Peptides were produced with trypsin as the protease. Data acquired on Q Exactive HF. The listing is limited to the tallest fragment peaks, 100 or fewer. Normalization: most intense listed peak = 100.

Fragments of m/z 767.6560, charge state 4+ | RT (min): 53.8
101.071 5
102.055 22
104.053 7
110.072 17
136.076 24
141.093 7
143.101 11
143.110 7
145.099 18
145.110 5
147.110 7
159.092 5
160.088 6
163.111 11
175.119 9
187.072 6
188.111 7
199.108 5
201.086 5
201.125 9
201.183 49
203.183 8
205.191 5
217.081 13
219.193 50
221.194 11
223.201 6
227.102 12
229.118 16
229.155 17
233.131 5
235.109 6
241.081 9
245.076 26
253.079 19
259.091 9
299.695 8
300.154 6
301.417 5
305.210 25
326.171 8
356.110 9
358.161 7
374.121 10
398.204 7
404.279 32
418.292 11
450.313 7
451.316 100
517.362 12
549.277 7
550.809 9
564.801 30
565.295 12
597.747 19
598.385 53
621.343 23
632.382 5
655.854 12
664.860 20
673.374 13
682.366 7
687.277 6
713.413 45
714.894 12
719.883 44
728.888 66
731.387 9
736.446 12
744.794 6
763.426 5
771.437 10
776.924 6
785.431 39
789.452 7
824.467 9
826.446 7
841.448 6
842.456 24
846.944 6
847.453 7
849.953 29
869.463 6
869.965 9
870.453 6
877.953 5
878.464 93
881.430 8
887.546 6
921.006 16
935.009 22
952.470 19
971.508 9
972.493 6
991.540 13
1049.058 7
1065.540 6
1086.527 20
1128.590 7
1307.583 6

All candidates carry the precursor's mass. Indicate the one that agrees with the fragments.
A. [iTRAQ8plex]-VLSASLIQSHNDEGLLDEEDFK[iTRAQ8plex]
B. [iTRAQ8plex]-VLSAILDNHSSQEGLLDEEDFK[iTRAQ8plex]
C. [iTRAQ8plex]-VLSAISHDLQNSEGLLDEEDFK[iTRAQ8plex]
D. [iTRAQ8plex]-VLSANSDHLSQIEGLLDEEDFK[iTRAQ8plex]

D, i.e. [iTRAQ8plex]-VLSANSDHLSQIEGLLDEEDFK[iTRAQ8plex]. b and y ions matched in the spectrum: 15 for A, 15 for B, 15 for C and 21 for D.

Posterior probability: 0.99
Labelled peaks: 451.32 y(1); 878.46 b(14)(2+); 728.89 b(11)(2+); 598.39 y(2); 713.41 y(3); 719.88 b(11)-H2O(2+); 785.43 b(12)(2+); 404.28 b(1); 564.80 b(8)(2+); 849.95 b(13)(2+); 245.08 int DE; 305.21 cleaved tag; 842.46 y(4); 621.34 b(9)(2+); 102.06 imm(E); 935.01 b(15)(2+); 664.86 b(10)(2+); 1086.53 y(6); 110.07 imm(H); 229.12 int LD; 217.08 int DE-CO; 991.54 b(7); 517.36 b(2); 655.85 b(10)-H2O(2+); 374.12 int DEE; 356.11 int DEE-H2O; 971.51 y(5); 259.09 int EE; 869.97 b(14)-H2O(2+) M+1; 201.13 int LS; 241.08 int EE-H2O; 299.70 y(2)(2+); 358.16 int LDE; 1049.06 b(17)(2+); 1128.59 b(8); 300.15 int IEG; 776.92 b(12)-NH3(2+); 841.45 b(13)-NH3(2+); 869.46 b(14)-H2O(2+); 187.07 int EG; 870.45 y(12)(2+); 101.07 imm(Q)